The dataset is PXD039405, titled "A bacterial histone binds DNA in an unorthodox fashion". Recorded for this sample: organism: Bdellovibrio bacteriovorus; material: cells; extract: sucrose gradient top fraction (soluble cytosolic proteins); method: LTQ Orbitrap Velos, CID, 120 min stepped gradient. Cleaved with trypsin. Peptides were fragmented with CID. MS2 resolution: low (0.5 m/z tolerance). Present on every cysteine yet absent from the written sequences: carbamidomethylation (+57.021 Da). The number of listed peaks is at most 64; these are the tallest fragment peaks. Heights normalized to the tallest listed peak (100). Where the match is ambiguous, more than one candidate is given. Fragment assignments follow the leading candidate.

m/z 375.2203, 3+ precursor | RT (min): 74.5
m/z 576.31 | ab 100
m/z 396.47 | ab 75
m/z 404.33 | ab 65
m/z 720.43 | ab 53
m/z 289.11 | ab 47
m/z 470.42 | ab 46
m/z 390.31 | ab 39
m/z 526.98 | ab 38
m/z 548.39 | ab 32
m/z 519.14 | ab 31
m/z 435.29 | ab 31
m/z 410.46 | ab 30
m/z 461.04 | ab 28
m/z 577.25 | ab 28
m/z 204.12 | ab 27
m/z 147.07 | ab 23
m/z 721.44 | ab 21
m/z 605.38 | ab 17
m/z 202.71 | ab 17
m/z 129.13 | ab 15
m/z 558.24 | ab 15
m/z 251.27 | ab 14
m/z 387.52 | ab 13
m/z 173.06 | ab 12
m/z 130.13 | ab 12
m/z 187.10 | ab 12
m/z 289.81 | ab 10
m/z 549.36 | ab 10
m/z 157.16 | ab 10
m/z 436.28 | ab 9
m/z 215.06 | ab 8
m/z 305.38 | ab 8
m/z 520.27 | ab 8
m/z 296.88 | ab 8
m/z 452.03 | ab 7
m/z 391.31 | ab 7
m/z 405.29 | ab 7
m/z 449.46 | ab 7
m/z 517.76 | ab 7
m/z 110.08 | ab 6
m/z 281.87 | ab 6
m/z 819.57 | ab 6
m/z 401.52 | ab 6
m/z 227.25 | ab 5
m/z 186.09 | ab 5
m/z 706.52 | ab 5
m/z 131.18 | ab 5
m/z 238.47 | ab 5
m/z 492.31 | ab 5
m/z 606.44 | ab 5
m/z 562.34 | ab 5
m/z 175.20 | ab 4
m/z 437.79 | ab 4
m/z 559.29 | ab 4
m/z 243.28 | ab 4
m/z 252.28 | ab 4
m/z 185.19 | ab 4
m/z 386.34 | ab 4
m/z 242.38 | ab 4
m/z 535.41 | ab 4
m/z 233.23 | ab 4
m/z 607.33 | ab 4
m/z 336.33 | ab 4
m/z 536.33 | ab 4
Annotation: y1 at 147.07 | y2 at 204.12 | y4 at 404.33 | y4^2 at 202.71 | y5 at 519.14 | y6 at 576.31 | y6^2 at 289.11 | y9^2 at 470.42 | y10^2 at 526.98 | b2 at 185.19 | b4 at 435.29 | b5 at 548.39 | b6 at 605.38 | b7 at 720.43 | b8 at 819.57 | b8^2 at 410.46 | b9^2 at 461.04 | y1-H2O at 129.13 | y2-H2O at 186.09 | y2-NH3 at 187.10 | y4-H2O at 386.34 | y5-H2O^2 at 251.27 | a2 at 157.16 | imm H at 110.08 | y4 M+1 at 405.29 | b4 M+1 at 436.28 | y5 M+1 at 520.27 | b5 M+1 at 549.36 | y6 M+1 at 577.25 | b6 M+1 at 606.44 | b7 M+1 at 721.44
Peptide: ALHLIGDVTGK
Posterior probability: 0.99
Elemental formula: C50H86N14O15
Monoisotopic mass: 1122.6397 Da
Error: -0.6 ppm
Bonds covered: 9 of 10
From protein: Ribose-phosphate pyrophosphokinase (prs, A0A1Z3N6K3)
Organism: Bdellovibrio bacteriovorus
Order not fixed by the main ion series: H3-L4